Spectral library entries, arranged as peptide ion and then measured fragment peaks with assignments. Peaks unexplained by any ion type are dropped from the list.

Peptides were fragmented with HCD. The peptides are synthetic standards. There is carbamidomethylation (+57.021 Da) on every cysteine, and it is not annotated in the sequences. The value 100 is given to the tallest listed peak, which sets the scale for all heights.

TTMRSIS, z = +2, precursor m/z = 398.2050
106.050 16 y1
175.108 36 a2
185.092 5 b2-H2O
201.123 3 y2-H2O
203.103 28 b2
280.135 4 b5-H2O++
289.142 3 b5++
336.679 3 b6-H2O++
347.681 7 y6++
389.200 12 prec-H2O++
462.268 11 y4
575.299 3 y5-H2O
577.276 15 b5
593.307 100 y5
662.366 5 a6
676.346 3 y6-H2O
690.360 23 b6
694.356 32 y6
Posterior probability: 99%

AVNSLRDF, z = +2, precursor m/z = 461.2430
120.081 2 immonium F
143.118 57 a2
166.086 1 y1
171.113 30 b2
202.082 2 int(NS)
214.119 2 int(VN)
281.113 2 y2
285.156 5 b3
367.185 6 y6-H2O++
367.678 3 y6-NH3++
372.189 1 b4
376.190 7 y6++
416.718 1 y7-H2O++
417.211 1 y7-NH3++
425.725 3 y7++
437.214 6 y3
550.298 9 y4
637.330 21 y5
641.373 2 b6
733.362 4 y6-H2O
734.347 9 y6-NH3
751.373 100 y6
756.400 1 b7
850.443 2 y7
Posterior probability: 99%

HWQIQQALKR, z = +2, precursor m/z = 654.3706
110.071 94 immonium H
159.092 28 immonium W
175.119 32 y1
242.150 4 int(QI)
257.124 3 int(QQ)
286.188 5 y2-NH3
296.150 74 a2
303.214 6 y2
315.145 12 int(WQ)
324.145 65 b2
328.161 3 int(QQA)
370.206 5 int(QIQ)
416.299 4 y3
434.194 22 b3-H2O
441.243 4 int(IQQA)
452.204 10 b3
484.287 3 y8-NH3++
487.333 9 y4
565.288 4 b4
577.329 3 y9-NH3++
585.839 7 y9++
598.363 3 y5-NH3
615.393 11 y5
645.365 3 prec-H2O++
693.348 3 b5
726.425 7 y6-NH3
743.452 28 y6
839.513 4 y7-NH3
856.536 46 y7
967.568 24 y8-NH3
984.594 100 y8
1153.652 6 y9-NH3
1170.674 57 y9
Posterior probability: 99%

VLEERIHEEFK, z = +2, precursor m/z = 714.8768
129.102 6 y1-H2O
147.113 8 y1
185.164 5 a2
213.160 3 b2
277.154 5 y2-NH3
294.181 41 y2
405.213 4 y3-H2O
423.223 16 y3
471.243 3 b4
479.753 3 y7++
503.771 4 b8++
544.282 21 y8++
552.271 11 y4
568.290 28 b9++
599.804 3 y9-H2O++
608.802 7 y9++
641.827 46 b10++
665.339 7 y10++
689.323 7 y5
705.874 100 prec-H2O++
740.431 6 b6
802.402 4 y6
877.493 13 b7
1006.539 18 b8
1135.580 38 b9
1216.597 4 y9
1282.636 7 b10
Posterior probability: 99%

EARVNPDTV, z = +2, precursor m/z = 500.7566
118.086 9 y1
201.124 2 y2-H2O
213.087 4 int(PD)
219.134 25 y2
296.125 1 int(PDT-H2O)
314.135 4 int(PDT)
357.188 1 b3
382.688 4 b7-H2O++
391.694 12 b7++
413.203 11 y4-H2O
431.214 16 y4
433.212 22 b8-H2O++
442.217 86 b8++
456.257 2 b4
491.752 100 prec-H2O++
545.256 1 y5
552.290 13 b5-H2O
570.300 29 b5
764.369 4 b7-H2O
782.380 28 b7
865.418 5 b8-H2O
883.428 15 b8
Posterior probability: 99%

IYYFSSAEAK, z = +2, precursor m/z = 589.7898
120.081 2 immonium F
129.102 4 y1-H2O
136.076 34 immonium Y
147.113 3 y1
200.140 1 y2-H2O
201.123 5 y2-NH3
207.113 2 int(FS-CO)
218.150 5 y2
235.109 1 int(FS)
249.160 78 a2
277.154 44 b2
283.143 5 int(YF-CO)
299.139 4 int(YY-CO)
311.139 3 int(YF)
327.133 3 int(YY)
329.183 2 y3-H2O
330.165 8 y3-NH3
347.193 4 y3
418.231 3 y4
440.218 7 b3
451.716 3 y8++
505.262 7 y5
533.252 2 y9++
574.283 1 y6-H2O
592.293 27 y6
721.354 1 y7-H2O
739.362 39 y7
884.408 3 y8-H2O
902.425 100 y8
1065.487 20 y9
Posterior probability: 99%